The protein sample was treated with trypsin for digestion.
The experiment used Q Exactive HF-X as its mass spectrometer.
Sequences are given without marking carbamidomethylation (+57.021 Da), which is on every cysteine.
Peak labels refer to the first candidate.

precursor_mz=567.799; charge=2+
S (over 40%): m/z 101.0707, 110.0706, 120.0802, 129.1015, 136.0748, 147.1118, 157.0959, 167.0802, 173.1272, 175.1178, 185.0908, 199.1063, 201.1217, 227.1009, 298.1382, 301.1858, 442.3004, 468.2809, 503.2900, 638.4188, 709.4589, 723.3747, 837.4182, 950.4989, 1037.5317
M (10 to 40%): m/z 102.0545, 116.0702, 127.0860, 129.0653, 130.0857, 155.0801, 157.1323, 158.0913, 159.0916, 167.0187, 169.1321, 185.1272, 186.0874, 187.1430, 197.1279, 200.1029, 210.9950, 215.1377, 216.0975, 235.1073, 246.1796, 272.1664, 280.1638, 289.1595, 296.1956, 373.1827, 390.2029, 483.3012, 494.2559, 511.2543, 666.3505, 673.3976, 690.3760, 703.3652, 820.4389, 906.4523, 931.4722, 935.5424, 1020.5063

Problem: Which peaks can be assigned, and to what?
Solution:
  175.1178 y1 +R
  289.1595 y2 +N
  390.2029 y3 +T
  503.2900 y4 +I
  666.3505 y5 +Y
  723.3747 y6 +G
  837.4182 y7 +N
  950.4989 y8 +L
  1037.5317 y9 +S
  185.0908 b2 +PS
  158.0913 y1-NH3
  373.1827 y3-NH3
  1020.5063 y9-NH3
  167.0802 b2-H2O
  280.1638 b3-H2O
  157.0959 a2
  136.0748 immonium Y

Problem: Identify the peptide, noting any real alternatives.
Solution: PSLNGYITNR
Confidence: 99%

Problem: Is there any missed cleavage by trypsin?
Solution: It has none.

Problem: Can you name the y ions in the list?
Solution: y1, y2, y3, y4, y5, y6, y7, y8 and y9.

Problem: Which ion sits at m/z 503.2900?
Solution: The ion at m/z 503.2900 is y4, corresponding to the last 4 residues (ITNR), charge 1+.